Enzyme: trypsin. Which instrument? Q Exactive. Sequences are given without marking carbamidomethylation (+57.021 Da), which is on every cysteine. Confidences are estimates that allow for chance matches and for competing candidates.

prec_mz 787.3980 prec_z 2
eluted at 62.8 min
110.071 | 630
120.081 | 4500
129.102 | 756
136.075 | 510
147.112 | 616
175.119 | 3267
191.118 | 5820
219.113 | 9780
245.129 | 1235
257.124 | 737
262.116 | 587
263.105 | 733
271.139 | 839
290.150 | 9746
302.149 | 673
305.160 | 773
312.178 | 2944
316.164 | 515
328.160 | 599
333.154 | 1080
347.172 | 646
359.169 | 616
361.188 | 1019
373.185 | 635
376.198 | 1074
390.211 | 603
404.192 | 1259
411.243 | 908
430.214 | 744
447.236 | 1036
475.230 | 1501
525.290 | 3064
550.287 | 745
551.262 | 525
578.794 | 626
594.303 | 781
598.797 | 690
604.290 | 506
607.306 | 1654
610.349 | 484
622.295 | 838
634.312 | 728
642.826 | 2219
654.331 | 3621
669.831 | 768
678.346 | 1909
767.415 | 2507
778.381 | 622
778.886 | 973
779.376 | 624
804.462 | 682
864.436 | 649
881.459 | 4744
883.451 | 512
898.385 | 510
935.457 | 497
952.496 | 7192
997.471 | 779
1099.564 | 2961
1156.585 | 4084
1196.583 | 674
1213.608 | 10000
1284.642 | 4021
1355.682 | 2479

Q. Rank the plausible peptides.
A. AFAAGGFANLENVHR (high, 99%)

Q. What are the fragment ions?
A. 175.119 -> y1+ +R; 312.178 -> y2+ +H; 411.243 -> y3+ +V; 525.290 -> y4+ +N; 654.331 -> y5+ +E; 767.415 -> y6+ +L; 881.459 -> y7+ +N; 952.496 -> y8+ +A; 1099.564 -> y9+ +F; 550.287 -> y9++; 1156.585 -> y10+ +G; 578.794 -> y10++; 1213.608 -> y11+ +G; 607.306 -> y11++; 1284.642 -> y12+ +A; 642.826 -> y12++; 1355.682 -> y13+ +A; 678.346 -> y13++; 219.113 -> b2+ +AF; 290.150 -> b3+ +A; 361.188 -> b4+ +A; 475.230 -> b6+ +GG; 622.295 -> b7+ +F; 864.436 -> y7-NH3+; 1196.583 -> y11-NH3+; 598.797 -> y11-NH3++; 634.312 -> y12-NH3++; 669.831 -> y13-NH3++; 604.290 -> b7-H2O+; 191.118 -> a2+; 447.236 -> a6+; 594.303 -> a7+; 778.886 -> parent-NH3++; 257.124 -> int. AAGG; 262.116 -> int. GGF; 333.154 -> int. FAN; 347.172 -> int. FAAG; 110.071 -> imm. H; 120.081 -> imm. F

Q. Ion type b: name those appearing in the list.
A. b2, b3, b4, b6 and b7.

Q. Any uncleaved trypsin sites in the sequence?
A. No missed sites.

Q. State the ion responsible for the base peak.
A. It is y11+ at m/z 1213.608: the last 11 residues (GGFANLENVHR), charge 1+.

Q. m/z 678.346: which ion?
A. The ion y13++ accounts for m/z 678.346: the last 13 residues (AAGGFANLENVHR), charge 2+.